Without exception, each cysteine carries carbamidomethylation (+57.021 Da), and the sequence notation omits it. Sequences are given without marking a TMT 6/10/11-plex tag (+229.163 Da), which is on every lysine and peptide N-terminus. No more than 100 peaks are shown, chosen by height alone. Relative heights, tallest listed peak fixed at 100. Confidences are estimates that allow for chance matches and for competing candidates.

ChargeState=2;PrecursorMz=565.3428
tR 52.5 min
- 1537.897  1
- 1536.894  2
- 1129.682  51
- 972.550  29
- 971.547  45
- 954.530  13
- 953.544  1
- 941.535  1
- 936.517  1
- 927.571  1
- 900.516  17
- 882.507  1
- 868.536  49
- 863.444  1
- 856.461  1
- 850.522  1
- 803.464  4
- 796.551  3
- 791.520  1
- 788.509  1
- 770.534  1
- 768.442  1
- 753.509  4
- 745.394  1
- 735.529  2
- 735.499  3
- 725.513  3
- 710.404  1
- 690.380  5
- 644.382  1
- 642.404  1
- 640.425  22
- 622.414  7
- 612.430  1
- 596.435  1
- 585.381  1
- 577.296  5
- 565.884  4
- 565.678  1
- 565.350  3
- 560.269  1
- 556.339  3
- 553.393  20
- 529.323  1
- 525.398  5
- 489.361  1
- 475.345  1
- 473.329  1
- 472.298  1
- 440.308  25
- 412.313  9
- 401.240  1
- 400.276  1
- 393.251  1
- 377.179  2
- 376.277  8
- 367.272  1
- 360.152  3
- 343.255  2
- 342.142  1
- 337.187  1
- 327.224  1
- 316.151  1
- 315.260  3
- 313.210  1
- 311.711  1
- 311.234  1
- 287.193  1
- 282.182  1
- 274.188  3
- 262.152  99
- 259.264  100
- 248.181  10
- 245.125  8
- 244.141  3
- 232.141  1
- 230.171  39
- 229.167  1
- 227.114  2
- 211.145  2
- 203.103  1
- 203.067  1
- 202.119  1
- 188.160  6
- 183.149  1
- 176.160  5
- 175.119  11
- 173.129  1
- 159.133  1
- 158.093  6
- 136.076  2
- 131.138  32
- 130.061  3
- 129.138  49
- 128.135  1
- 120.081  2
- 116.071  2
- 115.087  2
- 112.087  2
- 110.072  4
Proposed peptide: PLISIDSR (confident, 99%)
Formula: C47[13C]4H89N12[15N]O15
Calculated mass: 1128.6706 Da
Error: +0.4 ppm
Explained intensity: 60%
Backbone bonds with an ion: 7 of 7
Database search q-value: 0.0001
Organism: Bacillus subtilis
Observed mass: 1128.671 Da
Peaks accounted for: 175.12 -> y1 | 262.15 -> y2 | 377.18 -> y3 | 577.30 -> y5 | 690.38 -> y6 | 803.46 -> y7 | 327.22 -> b1 | 440.31 -> b2 | 553.39 -> b3 | 640.43 -> b4 | 753.51 -> b5 | 868.54 -> b6 | 158.09 -> y1-NH3 | 244.14 -> y2-H2O | 245.13 -> y2-NH3 | 360.15 -> y3-NH3 | 560.27 -> y5-NH3 | 622.41 -> b4-H2O | 735.50 -> b5-H2O | 850.52 -> b6-H2O | 412.31 -> a2 | 525.40 -> a3 | 612.43 -> a4 | 725.51 -> a5 | 556.34 -> precursor-H2O++ | 1129.68 -> precursor | 203.07 -> internal DS | 316.15 -> internal SID | 112.09 -> R-NH3 immonium | 230.17 -> tag ion | 128.14 -> tag reporter | 129.14 -> tag reporter | 131.14 -> tag reporter

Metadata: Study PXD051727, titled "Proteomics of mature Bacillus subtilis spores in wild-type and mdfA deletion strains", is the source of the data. Sample organism: Bacillus subtilis PY79. Conditions of this sample: strain: PY79; material: mature spores; extract: high pH reversed-phase peptide fraction; fraction: 5. The protease used was trypsin. Spectra were acquired on Orbitrap Fusion.